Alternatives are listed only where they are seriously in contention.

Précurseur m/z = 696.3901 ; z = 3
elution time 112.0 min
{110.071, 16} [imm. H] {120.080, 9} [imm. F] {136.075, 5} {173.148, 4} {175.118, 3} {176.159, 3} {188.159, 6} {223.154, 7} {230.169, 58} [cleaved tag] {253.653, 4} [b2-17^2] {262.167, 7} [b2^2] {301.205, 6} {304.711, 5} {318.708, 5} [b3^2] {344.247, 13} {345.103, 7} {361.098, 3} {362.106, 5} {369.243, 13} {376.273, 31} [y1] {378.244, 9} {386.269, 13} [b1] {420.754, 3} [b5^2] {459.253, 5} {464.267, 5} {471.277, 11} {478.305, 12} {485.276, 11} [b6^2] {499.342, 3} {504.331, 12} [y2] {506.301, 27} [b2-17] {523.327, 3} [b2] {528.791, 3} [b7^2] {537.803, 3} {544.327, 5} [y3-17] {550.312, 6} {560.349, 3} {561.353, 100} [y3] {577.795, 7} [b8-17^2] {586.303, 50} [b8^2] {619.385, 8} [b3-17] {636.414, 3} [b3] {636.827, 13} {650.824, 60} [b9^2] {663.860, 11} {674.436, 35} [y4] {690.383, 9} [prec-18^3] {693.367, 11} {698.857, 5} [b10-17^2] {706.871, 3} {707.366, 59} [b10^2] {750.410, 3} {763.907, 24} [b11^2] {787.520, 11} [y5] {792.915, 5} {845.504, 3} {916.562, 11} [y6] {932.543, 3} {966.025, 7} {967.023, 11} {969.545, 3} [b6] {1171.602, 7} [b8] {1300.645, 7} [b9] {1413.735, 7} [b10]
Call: [TMT6plex]-RHIFGESDELIGQK[TMT6plex] (firm, 99%)
Modifications: a TMT 6/10/11-plex tag on the N-terminus and a TMT 6/10/11-plex tag on K14
Chemical formula: C87[13C]8H153N23[15N]2O27
Bonds covered: 12 of 13
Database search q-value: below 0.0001
Observed mass: 2086.148 Da
Residues the ladder does not order: F4-G5

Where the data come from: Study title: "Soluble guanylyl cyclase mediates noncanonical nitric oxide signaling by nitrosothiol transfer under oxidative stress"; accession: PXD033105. Organisms in this study: Mus musculus and Rattus norvegicus. Digested with trypsin. Mass spectrometer: Q Exactive HF.